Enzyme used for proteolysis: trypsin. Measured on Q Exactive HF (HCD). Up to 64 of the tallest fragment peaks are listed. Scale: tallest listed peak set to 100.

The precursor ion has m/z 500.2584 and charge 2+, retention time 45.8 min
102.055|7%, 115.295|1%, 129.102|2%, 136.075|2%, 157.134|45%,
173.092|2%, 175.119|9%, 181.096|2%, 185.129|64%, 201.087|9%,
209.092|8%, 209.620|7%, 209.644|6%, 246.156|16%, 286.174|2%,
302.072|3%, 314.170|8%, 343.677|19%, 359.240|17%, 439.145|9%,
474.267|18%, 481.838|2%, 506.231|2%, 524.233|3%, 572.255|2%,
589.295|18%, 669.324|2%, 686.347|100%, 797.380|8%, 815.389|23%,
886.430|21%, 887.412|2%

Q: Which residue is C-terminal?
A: Arginine, i.e. R.

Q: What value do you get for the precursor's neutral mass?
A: The calculation (m/z − 1.00728) × 2 returns 998.502 Da.

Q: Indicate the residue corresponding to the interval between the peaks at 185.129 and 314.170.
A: gap=129.041; residue=glutamate (E); residue mass=129.043

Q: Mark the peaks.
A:
| m/z | ion |
|---|---|
| 102.055 | imm. E |
| 157.134 | a2 |
| 173.092 | internal AE-CO |
| 175.119 | y1 |
| 185.129 | b2 |
| 201.087 | internal AE |
| 246.156 | y2 |
| 286.174 | a3 |
| 314.170 | b3 |
| 343.677 | y6++ |
| 359.240 | y3 |
| 474.267 | y4 |
| 589.295 | y5 |
| 669.324 | y6-NH3 |
| 686.347 | y6 |
| 797.380 | y7-H2O |
| 815.389 | y7 |
| 886.430 | y8 |

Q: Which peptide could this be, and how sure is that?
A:
#1 LAEPDDIAR: 99%

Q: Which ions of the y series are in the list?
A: y1, y2, y3, y4, y5, y6, y7 and y8.

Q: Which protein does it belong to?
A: Short-chain dehydrogenase (BSQ49_10045, A0A3Q8CAG1, Liquorilactobacillus hordei), residues 211 to 219.